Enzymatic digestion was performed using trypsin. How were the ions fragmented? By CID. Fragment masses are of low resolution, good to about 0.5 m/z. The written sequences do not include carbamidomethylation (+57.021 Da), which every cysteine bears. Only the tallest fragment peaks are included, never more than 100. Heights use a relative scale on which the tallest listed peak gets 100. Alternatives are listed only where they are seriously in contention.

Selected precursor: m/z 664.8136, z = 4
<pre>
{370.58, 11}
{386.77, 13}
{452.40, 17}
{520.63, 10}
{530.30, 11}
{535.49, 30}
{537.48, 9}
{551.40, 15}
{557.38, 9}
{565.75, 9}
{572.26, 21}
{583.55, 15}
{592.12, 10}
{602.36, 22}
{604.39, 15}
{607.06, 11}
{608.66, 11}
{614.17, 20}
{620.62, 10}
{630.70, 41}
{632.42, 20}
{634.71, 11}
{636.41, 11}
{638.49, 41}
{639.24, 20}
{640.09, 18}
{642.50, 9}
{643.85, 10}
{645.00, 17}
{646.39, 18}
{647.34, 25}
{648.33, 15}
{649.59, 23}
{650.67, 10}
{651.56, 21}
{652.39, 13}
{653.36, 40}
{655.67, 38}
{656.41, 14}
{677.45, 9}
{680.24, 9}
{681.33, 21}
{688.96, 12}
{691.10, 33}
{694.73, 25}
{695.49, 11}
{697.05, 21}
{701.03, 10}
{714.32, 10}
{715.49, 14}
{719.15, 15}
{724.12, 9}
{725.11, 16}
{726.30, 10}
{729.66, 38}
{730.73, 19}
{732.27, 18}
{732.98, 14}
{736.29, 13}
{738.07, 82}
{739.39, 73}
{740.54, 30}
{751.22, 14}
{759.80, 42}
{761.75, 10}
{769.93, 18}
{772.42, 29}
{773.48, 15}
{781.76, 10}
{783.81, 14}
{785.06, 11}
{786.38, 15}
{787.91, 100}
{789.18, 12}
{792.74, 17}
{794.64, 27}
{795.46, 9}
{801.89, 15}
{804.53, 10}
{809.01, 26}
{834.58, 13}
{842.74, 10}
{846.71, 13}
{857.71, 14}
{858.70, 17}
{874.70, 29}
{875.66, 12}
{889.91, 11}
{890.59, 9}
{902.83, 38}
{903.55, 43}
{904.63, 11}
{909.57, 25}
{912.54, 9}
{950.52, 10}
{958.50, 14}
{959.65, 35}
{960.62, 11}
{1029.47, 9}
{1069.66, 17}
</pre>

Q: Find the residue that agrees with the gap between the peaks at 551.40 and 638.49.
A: The interval measures 87.09 and matches serine (S), residue mass 87.03.

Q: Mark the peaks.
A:
| m/z | ion |
|---|---|
| 452.40 | y4 |
| 551.40 | y5 +V |
| 638.49 | y6 +S |
| 739.39 | y7 +T |
| 909.57 | y9 +GI |
| 1069.66 | y10 +C |
| 535.49 | y10^2 |
| 557.38 | b5 |
| 681.33 | b12^2 |
| 738.07 | b13^2 +I |
| 794.64 | b14^2 +I |
| 902.83 | b16^2 +CG |
| 959.65 | b17^2 +I |
| 740.54 | y7 13C |

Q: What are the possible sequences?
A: ADQEIGMYSHDNIICGITSVAFSK (0.99)

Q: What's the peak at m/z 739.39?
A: The annotation at m/z 739.39 is y7, which stands for the last 7 residues (TSVAFSK), charge 1+.

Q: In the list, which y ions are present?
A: y4, y5, y6, y7, y9 and y10.

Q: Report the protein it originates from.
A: Guanine nucleotide-binding protein subunit beta (CGI_10019080, K1PWZ3), residues 258 to 281 (shared; other genes: 1).